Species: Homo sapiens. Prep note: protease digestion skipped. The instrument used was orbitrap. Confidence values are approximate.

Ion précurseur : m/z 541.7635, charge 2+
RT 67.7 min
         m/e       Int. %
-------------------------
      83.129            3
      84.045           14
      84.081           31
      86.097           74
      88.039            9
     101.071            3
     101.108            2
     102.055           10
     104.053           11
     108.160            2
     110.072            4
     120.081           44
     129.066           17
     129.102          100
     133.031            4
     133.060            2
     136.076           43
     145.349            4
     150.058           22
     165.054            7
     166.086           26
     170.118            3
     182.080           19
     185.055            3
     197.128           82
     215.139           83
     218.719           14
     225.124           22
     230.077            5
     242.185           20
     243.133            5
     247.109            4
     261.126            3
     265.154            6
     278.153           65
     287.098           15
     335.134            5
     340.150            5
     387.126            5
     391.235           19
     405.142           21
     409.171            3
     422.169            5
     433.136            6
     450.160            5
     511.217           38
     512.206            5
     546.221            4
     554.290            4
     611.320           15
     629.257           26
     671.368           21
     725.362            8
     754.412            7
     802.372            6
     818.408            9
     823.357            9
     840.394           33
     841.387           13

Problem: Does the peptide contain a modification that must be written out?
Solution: No, nothing to report.

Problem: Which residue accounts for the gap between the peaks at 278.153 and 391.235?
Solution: The two peaks differ by 113.082; this matches leucine or isoleucine (L/I), residue mass 113.084.

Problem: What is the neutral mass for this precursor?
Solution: The expression (m/z − 1.00728) × 2 evaluates to 1081.512 Da.

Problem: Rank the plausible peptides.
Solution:
* EIDNGYLKM (high, 99%)

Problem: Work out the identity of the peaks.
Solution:
m/z 84.045: Imm-E-H2O
m/z 84.081: Imm-K-NH3
m/z 86.097: Imm-L/I
m/z 88.039: Imm-D
m/z 101.108: Imm-K
m/z 102.055: a1
m/z 104.053: Imm-M
m/z 136.076: Imm-Y
m/z 150.058: y1
m/z 215.139: a2
m/z 225.124: b2-H2O
m/z 230.077: int. DN
m/z 242.185: int. LK
m/z 243.133: b2
m/z 261.126: y2-NH3
m/z 278.153: y2
m/z 287.098: int. DNG
m/z 335.134: int. NGY
m/z 340.150: b3-H2O
m/z 391.235: y3
m/z 450.160: int. DNGY
m/z 511.217: b5-H2O
m/z 611.320: y5
m/z 725.362: y6
m/z 823.357: y7-NH3
m/z 840.394: y7

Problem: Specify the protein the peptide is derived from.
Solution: Peroxisomal acyl-coenzyme A oxidase 1 (ACOX1, Q15067), residues 234 to 242.

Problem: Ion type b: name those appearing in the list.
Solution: b2.